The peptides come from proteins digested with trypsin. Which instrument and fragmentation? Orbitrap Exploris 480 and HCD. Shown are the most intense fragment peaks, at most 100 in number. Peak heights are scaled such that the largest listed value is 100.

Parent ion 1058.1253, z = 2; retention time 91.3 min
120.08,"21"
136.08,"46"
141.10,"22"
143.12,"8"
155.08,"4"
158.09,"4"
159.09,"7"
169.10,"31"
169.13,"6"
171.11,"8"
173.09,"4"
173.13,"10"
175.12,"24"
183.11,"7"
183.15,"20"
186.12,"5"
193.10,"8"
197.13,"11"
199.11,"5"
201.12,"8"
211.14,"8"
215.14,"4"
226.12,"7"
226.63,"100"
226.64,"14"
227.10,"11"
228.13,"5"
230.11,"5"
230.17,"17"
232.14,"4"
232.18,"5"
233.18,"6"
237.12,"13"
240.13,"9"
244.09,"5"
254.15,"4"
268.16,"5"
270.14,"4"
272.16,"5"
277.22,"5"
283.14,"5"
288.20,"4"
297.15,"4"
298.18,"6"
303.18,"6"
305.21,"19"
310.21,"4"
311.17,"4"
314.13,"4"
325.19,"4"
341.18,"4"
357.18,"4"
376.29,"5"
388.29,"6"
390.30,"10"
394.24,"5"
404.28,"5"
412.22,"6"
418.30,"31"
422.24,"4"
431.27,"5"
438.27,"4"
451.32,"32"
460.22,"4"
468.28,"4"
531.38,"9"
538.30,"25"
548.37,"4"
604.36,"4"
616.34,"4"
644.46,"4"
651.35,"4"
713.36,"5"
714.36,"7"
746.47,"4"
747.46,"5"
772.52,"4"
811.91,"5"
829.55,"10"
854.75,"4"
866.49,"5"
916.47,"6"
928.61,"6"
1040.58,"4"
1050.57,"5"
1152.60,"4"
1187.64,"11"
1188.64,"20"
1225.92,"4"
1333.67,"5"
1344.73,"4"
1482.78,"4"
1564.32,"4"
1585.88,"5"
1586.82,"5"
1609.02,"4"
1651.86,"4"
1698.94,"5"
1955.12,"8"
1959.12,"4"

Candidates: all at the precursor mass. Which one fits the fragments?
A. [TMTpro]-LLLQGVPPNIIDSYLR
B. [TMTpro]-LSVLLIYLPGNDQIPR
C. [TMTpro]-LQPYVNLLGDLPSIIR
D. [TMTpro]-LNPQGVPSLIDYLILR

The peptide is [TMTpro]-LLLQGVPPNIIDSYLR (A).

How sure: confident, 99%
Identified fragments: 136.08 = imm(Y); 158.09 = y1-NH3; 175.12 = y1; 254.15 = internal-GVP; 288.20 = y2; 305.21 = whole tag; 325.19 = internal-PNI; 390.30 = a1; 418.30 = b1; 422.24 = internal-PPNI; 438.27 = internal-PNII; 531.38 = b2; 538.30 = y4; 644.46 = b3; 772.52 = b4; 829.55 = b5; 928.61 = b6; 1187.64 = y10